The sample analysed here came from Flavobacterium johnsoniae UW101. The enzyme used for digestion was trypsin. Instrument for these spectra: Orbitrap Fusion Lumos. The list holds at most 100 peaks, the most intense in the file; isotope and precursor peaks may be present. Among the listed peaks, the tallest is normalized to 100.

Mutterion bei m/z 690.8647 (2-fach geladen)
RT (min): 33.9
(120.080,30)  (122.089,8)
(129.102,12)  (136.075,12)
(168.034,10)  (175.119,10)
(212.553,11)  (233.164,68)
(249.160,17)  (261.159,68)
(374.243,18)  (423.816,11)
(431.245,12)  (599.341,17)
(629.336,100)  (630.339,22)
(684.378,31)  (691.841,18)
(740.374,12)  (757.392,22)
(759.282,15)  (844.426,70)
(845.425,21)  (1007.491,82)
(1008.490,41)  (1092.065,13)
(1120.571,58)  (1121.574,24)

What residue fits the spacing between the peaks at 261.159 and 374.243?
The difference is 113.084, which corresponds to leucine or isoleucine (L/I), residue mass 113.084.

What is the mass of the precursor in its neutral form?
1379.715 Da, the result of (m/z minus 1.00728) times 2.

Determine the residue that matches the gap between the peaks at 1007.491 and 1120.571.
Here the gap is 113.080, a match for leucine or isoleucine (L/I) with its residue mass of 113.084.

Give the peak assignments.
immonium F (120.080); immonium Y (136.075); y1 (175.119); a2 (233.164); b2 (261.159); b3 (374.243); y6 (629.336); y6 isotope (630.339); y7-NH3 (740.374); y7 (757.392); y8 (844.426); y8 isotope (845.425); y9 (1007.491); y9 isotope (1008.490); y10 (1120.571); y10 isotope (1121.574)

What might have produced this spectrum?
{"FIIYSQPSGNVR": 0.99}

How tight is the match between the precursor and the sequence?
Expected m/z 690.8672; deviation -3.5 ppm.